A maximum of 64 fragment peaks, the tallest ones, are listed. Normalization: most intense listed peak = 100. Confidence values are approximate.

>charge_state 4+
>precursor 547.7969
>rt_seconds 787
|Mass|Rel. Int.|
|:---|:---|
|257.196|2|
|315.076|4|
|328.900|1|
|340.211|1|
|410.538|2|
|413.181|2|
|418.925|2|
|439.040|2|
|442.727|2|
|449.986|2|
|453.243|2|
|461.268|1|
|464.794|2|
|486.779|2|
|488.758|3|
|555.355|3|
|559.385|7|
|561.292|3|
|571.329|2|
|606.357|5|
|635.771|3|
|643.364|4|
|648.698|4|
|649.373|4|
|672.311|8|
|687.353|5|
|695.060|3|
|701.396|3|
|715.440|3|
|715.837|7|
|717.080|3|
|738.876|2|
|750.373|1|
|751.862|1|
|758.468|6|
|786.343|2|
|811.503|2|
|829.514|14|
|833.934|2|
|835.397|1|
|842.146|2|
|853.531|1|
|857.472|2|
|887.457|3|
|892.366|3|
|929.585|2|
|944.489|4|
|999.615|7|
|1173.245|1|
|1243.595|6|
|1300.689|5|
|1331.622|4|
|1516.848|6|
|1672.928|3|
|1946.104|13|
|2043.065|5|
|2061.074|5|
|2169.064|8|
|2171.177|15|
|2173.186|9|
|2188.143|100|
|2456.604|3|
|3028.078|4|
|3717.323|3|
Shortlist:
* DEETVRKAMEAVAAQGKVKK (prob. 90%)
Chemical formula: C92H162N28O31S | Theoretical neutral mass: 2187.1682 Da | Error: -4.4 ppm | Explained intensity: 43% | Backbone bonds with an ion: 6 of 19 | Observed mass: 2187.158 Da | Order not shown by the fragments: D1-E2, E3-E10, A14-Q15, G16-K20
Labelled peaks: 2188.143 is p, 829.514 is y8, 715.837 is b13^2+, 999.615 is y10, 559.385 is y5, 648.698 is y18^3+, 486.779 is y18^4+, 464.794 is y9^2+, 257.196 is y2-H2O

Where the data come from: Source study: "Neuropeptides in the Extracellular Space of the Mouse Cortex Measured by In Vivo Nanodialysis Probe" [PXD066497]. The sample derives from Mus musculus. Neuropeptides in the extracellular space of mouse primary somatosensory cortex were sampled in vivo with a membrane-free silicon nanodialysis probe and analysed by LC-MS (DDA-PASEF discovery, PRM-PASEF targeted). Somatosensory cortex tissue extracts were analysed by DDA to build a spectral library and to compare peptides with local mRNA expression. Take into account that no protease digestion was applied to these peptides. The instrument in this experiment was timsTOF Pro.